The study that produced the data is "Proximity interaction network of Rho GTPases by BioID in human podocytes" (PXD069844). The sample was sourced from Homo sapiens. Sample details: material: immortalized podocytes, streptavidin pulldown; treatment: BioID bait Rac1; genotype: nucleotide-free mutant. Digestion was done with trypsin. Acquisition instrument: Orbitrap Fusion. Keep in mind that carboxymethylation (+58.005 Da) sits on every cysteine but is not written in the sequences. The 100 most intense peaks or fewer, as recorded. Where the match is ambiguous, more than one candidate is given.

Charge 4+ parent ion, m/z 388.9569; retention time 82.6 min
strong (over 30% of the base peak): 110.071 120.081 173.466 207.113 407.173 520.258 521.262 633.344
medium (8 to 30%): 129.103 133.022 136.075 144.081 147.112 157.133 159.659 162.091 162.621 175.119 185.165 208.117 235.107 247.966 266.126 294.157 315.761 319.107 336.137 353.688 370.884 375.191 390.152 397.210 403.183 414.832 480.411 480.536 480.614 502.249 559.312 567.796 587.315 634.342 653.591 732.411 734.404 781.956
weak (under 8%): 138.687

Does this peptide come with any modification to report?
No modifications to list.

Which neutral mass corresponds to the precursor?
First m/z − 1.00728, then × 4: 1551.798 Da.

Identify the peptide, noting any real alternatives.
* SFALHGAHVILACR, 99%

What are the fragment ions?
m/z 110.071: Imm-H
m/z 120.081: Imm-F
m/z 175.119: y1
m/z 207.113: a2
m/z 208.117: a2 13C
m/z 235.107: b2
m/z 266.126: int(HGA)
m/z 319.107: y2-NH3
m/z 336.137: y2
m/z 403.183: int(HGAH)
m/z 407.173: y3
m/z 502.249: y4-H2O
m/z 520.258: y4
m/z 521.262: y4 13C
m/z 567.796: y10 2+
m/z 633.344: y5
m/z 634.342: y5 13C
m/z 732.411: y6

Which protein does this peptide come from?
WW domain-containing oxidoreductase (WWOX, Q9NZC7), residues 143 to 156.

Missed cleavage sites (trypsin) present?
Missed sites: 0.